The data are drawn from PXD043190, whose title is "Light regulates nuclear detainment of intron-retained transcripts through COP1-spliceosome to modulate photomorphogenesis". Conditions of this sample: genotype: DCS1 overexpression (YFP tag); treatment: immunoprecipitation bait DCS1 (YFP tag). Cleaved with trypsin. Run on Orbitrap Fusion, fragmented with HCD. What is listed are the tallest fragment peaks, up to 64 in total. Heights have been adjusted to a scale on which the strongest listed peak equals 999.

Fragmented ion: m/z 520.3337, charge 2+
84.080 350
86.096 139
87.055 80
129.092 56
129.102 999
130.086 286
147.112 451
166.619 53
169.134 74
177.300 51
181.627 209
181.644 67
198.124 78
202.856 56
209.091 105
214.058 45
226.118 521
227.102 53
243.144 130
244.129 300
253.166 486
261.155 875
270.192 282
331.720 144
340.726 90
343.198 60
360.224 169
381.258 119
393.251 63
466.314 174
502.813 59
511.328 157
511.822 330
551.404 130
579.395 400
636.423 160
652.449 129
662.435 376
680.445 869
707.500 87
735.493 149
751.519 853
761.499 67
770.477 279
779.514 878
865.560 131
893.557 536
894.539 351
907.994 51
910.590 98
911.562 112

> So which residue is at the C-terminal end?
Lysine, written K.

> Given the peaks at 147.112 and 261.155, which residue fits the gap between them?
Peak-to-peak difference 114.043; matches asparagine (N), residue mass 114.043.

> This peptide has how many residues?
Its length is 9 residues.

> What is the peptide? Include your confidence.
{"IRPVLTVNK": "firm, 99%"}

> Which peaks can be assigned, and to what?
{"129.102": "y1-H2O", "779.514": "b7", "261.155": "y2", "680.445": "b6", "751.519": "a7", "893.557": "b8", "253.166": "b2-NH3", "147.112": "y1", "579.395": "b5", "662.435": "b6-H2O", "84.080": "Imm-K-NH3", "511.822": "p-NH3(2+)", "244.129": "y2-NH3", "130.086": "y1-NH3", "270.192": "b2", "770.477": "y7", "466.314": "b4", "360.224": "y3", "511.328": "p-H2O(2+)", "331.720": "b6-H2O(2+)", "86.096": "Imm-L/I", "865.560": "a8", "243.144": "y2-H2O", "551.404": "a5", "652.449": "a6", "381.258": "b7-H2O(2+)", "340.726": "b6(2+)", "87.055": "Imm-N", "761.499": "b7-H2O", "343.198": "y3-NH3"}

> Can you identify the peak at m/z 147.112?
Ion: y1. m/z: 147.112. Corresponds to the last residue (K), charge 1+.